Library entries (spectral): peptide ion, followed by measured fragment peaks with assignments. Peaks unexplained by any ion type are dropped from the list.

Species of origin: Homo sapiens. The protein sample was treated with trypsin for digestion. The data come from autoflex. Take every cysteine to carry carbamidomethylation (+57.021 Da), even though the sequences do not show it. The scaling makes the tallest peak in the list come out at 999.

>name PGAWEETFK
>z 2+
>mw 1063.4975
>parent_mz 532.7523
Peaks
967.449[999] <y8>
839.389[350] <y6>
910.422[249] <y7>
653.310[235] <y5>
771.331[207] <b7>
395.229[162] <y3>
524.273[120] <y4>
541.241[107] <b5>
949.435[66] <y8-H2O>
360.137[61] <internal EET>
208.108[53] <b3-H2O>
670.278[52] <b6>
Estimated probability: 0.99